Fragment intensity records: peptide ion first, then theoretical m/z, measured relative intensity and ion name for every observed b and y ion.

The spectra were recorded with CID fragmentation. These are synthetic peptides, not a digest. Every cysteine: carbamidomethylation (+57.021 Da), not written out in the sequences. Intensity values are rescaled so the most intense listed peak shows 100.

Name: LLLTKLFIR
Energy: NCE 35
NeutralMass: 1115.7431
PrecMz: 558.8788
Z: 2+
x: [175.119,227.175,285.205,288.203,338.729,340.259,389.253,415.281,435.271,441.307,445.795,502.337,548.355,569.402,676.450,682.486,777.498,829.555,890.582,942.639,1003.666]
y: [3.6,21.4,0.4,4.3,7.4,6.2,5.0,1.1,22.7,8.7,100.0,33.7,47.8,2.5,30.2,10.7,54.5,4.9,51.4,6.5,1.4]
ann: ["y(1)","b(2)","b(5)++","y(2)","y(5)++","b(3)","y(6)++","b(7)++","y(3)","b(4)","y(7)++","y(8)++","y(4)","b(5)","y(5)","b(6)","y(6)","b(7)","y(7)","b(8)","y(8)"]

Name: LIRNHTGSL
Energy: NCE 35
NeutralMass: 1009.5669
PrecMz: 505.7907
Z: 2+
x: [219.134,227.175,249.163,276.155,314.656,317.693,368.217,377.203,383.277,392.707,396.727,440.243,449.249,497.319,514.262,628.305,634.378,735.426,784.406,792.448,879.480,897.490]
y: [9.3,2.7,0.1,2.7,0.3,8.6,48.7,12.6,12.1,7.8,34.7,100.0,46.9,94.7,3.6,5.5,73.0,7.1,17.8,4.9,1.3,1.9]
ann: ["y(2)","b(2)","b(4)++","y(3)","y(6)++","b(5)++","b(6)++","y(4)","b(3)","y(7)++","b(7)++","b(8)++","y(8)++","b(4)","y(5)","y(6)","b(5)","b(6)","y(7)","b(7)","b(8)","y(8)"]

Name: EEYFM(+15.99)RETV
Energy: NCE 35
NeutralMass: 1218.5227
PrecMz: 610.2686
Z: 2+
x: [219.134,259.092,326.160,348.177,399.694,422.156,436.684,481.226,501.205,504.278,545.747,551.729,569.224,651.313,716.260,798.381,872.361,961.445,1001.403,1090.487,1102.451]
y: [16.7,11.3,0.1,2.2,21.4,6.6,1.1,58.2,6.7,53.6,1.1,100.0,25.4,52.9,4.9,48.6,4.1,32.3,17.0,0.2,3.7]
ann: ["y(2)","b(2)","y(5)++","y(3)","y(6)++","b(3)","b(6)++","y(7)++","b(7)++","y(4)","y(8)++","b(8)++","b(4)","y(5)","b(5)","y(6)","b(6)","y(7)","b(7)","y(8)","b(8)"]